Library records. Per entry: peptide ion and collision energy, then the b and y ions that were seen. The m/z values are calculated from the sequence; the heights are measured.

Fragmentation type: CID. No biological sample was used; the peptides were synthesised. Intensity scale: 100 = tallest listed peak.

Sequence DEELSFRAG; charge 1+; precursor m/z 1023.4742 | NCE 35
374.119   4% "b(3)"
450.246   2% "y(4)"
487.203   2% "b(4)"
537.278   2% "y(5)"
650.362   26% "y(6)"
779.405   33% "y(7)"
877.405   16% "b(7)"
908.447   100% "y(8)"
948.442   6% "b(8)"

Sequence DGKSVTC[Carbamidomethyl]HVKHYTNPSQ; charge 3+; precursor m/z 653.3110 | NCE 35
234.108   3% "y(2)"
244.129   2% "b(5)^2"
331.161   20% "y(3)"
388.183   3% "b(4)"
443.198   5% "b(8)^2"
445.204   4% "y(4)"
487.251   2% "b(5)"
492.732   4% "b(9)^2"
537.272   5% "y(9)^2"
546.252   1% "y(5)"
556.779   2% "b(10)^2"
588.299   3% "b(6)"
605.802   10% "y(10)^2"
625.309   3% "b(11)^2"
706.841   3% "b(12)^2"
709.315   3% "y(6)"
736.341   6% "y(12)^2"
748.329   7% "b(7)"
757.364   17% "b(13)^2"
785.875   8% "y(13)^2"
814.386   88% "b(14)^2"
829.391   39% "y(14)^2"
846.374   5% "y(7)"
862.912   11% "b(15)^2"
885.388   2% "b(8)"
893.439   1% "y(15)^2"
906.428   100% "b(16)^2"
974.469   4% "y(8)"
984.457   3% "b(9)"
1073.537   1% "y(9)"
1112.552   1% "b(10)"

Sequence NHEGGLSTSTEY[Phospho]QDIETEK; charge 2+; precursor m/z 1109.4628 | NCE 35
377.203   22% "y(3)"
381.152   11% "b(3)"
438.173   10% "b(4)"
495.195   13% "b(5)"
506.246   39% "y(4)"
608.279   40% "b(6)"
617.747   23% "y(9)^2"
619.330   79% "y(5)"
668.271   1% "y(10)^2"
678.759   3% "b(12)^2"
695.311   22% "b(7)"
711.787   4% "y(11)^2"
734.357   37% "y(6)"
742.788   4% "b(13)^2"
762.311   5% "y(12)^2"
796.358   20% "b(8)"
800.302   9% "b(14)^2"
805.827   1% "y(13)^2"
856.844   5% "b(15)^2"
862.415   23% "y(7)"
883.390   16% "b(9)"
921.365   11% "b(16)^2"
971.889   3% "b(17)^2"
983.912   14% "y(17)^2"
984.438   2% "b(10)"
1036.410   19% "b(18)^2"
1052.441   61% "y(18)^2"
1113.481   8% "b(11)"
1234.488   18% "y(9)"
1335.535   40% "y(10)"
1356.510   20% "b(12)"
1422.567   72% "y(11)"
1484.569   20% "b(13)"
1523.615   53% "y(12)"
1599.596   37% "b(14)"
1610.647   100% "y(13)"
1712.680   48% "b(15)"
1723.731   15% "y(14)"
1780.752   11% "y(15)"
1837.774   38% "y(16)"
1841.723   28% "b(16)"
1942.770   4% "b(17)"
1966.817   14% "y(17)"

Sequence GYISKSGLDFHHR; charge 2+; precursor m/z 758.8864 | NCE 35
221.092   1% "b(2)"
312.178   12% "y(2)"
334.176   4% "b(3)"
403.724   3% "b(8)^2"
421.208   10% "b(4)"
449.237   12% "y(3)"
461.237   1% "b(9)^2"
484.738   4% "y(8)^2"
549.303   15% "b(5)"
592.302   32% "y(10)^2"
596.305   70% "y(4)"
636.335   18% "b(6)"
648.844   20% "y(11)^2"
671.831   3% "b(12)^2"
693.357   5% "b(7)"
711.332   22% "y(5)"
730.376   14% "y(12)^2"
806.441   7% "b(8)"
824.416   10% "y(6)"
881.438   47% "y(7)"
921.468   37% "b(9)"
968.470   100% "y(8)"
1068.536   5% "b(10)"
1096.565   14% "y(9)"
1183.597   19% "y(10)"
1205.595   17% "b(11)"
1296.681   1% "y(11)"
1342.654   16% "b(12)"

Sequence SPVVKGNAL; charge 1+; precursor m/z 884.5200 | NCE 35
284.160   11% "b(3)"
383.229   30% "b(4)"
502.298   58% "y(5)"
511.324   23% "b(5)"
568.345   19% "b(6)"
601.367   51% "y(6)"
682.388   35% "b(7)"
700.435   10% "y(7)"
753.425   100% "b(8)"
797.488   2% "y(8)"

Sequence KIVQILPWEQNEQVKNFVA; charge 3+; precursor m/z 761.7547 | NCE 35
489.810   3% "b(8)^2"
578.330   6% "y(5)"
582.397   3% "b(5)"
588.804   1% "y(10)^2"
618.361   2% "b(10)^2"
675.382   2% "b(11)^2"
677.398   3% "y(6)"
695.481   12% "b(6)"
739.904   8% "b(12)^2"
746.365   3% "y(12)^2"
794.891   7% "y(13)^2"
803.933   3% "b(13)^2"
805.457   2% "y(7)"
851.433   4% "y(14)^2"
853.467   13% "b(14)^2"
917.515   7% "b(15)^2"
934.499   1% "y(8)"
974.536   21% "b(16)^2"
978.614   1% "b(8)"
1048.542   100% "y(9)"
1097.605   3% "b(18)^2"